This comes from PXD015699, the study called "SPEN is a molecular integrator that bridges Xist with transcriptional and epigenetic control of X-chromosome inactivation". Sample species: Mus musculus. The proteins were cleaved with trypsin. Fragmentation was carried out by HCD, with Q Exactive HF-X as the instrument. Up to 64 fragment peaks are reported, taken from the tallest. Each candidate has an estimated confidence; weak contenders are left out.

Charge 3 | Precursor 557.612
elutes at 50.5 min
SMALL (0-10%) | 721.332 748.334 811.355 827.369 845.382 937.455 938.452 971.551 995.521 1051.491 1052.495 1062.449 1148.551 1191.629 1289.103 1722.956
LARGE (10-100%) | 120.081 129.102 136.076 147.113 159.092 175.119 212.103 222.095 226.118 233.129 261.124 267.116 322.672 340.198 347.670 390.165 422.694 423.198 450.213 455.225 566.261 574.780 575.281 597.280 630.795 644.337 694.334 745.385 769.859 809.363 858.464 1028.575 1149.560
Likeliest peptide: MYNAYGLITPEDRK
ID confidence: confident
Elemental formula: C74H115N19O23S
Calculated monoisotopic mass: 1669.8134 Da
Matched intensity: 29%
Bonds covered: 7 of 13
Residues the ladder does not order: M1-A4, P10-R13
Fragment ions: 129.102 = y(1)-H2O, 136.076 = immonium Y, 147.113 = y(1), 267.116 = a(2), 322.672 = y(5)(2+), 644.337 = y(5), 745.385 = y(6), 858.464 = y(7), 971.551 = y(8), 1028.575 = y(9), 1191.629 = y(10)
Probable second peptide in the scan: MPYEPNKDPFSGMR/3 at m/z 556.92, with 175.119 = y(1), 450.213 = y(4), 597.280 = y(5), 694.334 = y(6), 809.363 = y(7), 937.455 = y(8), 1148.551 = y(10)